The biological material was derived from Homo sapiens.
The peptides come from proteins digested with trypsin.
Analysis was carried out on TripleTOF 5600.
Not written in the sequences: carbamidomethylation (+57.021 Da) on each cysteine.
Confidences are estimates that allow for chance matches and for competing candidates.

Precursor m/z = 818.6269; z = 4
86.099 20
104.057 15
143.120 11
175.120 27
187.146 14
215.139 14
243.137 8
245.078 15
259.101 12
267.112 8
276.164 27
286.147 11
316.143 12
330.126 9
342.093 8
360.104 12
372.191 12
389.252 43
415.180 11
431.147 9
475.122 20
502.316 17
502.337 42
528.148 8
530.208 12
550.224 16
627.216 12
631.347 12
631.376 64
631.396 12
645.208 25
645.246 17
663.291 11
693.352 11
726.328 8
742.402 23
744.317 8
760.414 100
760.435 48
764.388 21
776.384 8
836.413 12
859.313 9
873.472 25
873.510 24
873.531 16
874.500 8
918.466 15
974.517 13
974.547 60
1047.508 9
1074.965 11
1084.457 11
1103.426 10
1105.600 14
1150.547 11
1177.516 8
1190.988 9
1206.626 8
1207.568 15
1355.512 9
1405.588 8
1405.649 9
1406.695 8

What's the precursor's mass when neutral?
3270.478 Da, from (m/z − 1.00728) × 4.

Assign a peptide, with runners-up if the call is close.
VADEDDVDNEEAALLHEEATMTIEELLTR (prob. 0.99)

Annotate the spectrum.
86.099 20 immonium L/I
104.057 15 unassigned
143.120 11 a2
175.120 27 y1
187.146 14 unassigned
215.139 14 internal-TI
243.137 8 unassigned
245.078 15 internal-DE
259.101 12 unassigned
267.112 8 unassigned
276.164 27 y2
286.147 11 unassigned
316.143 12 unassigned
330.126 9 internal-DDV
342.093 8 internal-DED-H2O
360.104 12 internal-DED
372.191 12 unassigned
389.252 43 y3
415.180 11 b4
431.147 9 unassigned
475.122 20 unassigned
502.316 17 unassigned
502.337 42 y4
528.148 8 unassigned
530.208 12 b5
550.224 16 unassigned
627.216 12 b6-H2O
631.347 12 unassigned
631.376 64 y5
631.396 12 unassigned
645.208 25 unassigned
645.246 17 b6
663.291 11 unassigned
693.352 11 unassigned
726.328 8 unassigned
742.402 23 y6-H2O
744.317 8 b7
760.414 100 y6
760.435 48 unassigned
764.388 21 unassigned
776.384 8 unassigned
836.413 12 unassigned
859.313 9 unassigned
873.472 25 unassigned
873.510 24 y7
873.531 16 unassigned
874.500 8 unassigned
918.466 15 unassigned
974.517 13 unassigned
974.547 60 y8
1047.508 9 unassigned
1074.965 11 b20-H2O(2+)
1084.457 11 unassigned
1103.426 10 unassigned
1105.600 14 y9
1150.547 11 unassigned
1177.516 8 unassigned
1190.988 9 b22-H2O(2+)
1206.626 8 y10
1207.568 15 unassigned
1355.512 9 b13-H2O
1405.588 8 unassigned
1405.649 9 unassigned
1406.695 8 y12

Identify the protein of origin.
Protein phosphatase 1G (PPM1G, O15355), residues 131 to 159.

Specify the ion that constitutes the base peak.
m/z 760.414 is labelled y6, which refers to the last 6 residues (EELLTR), charge 1+.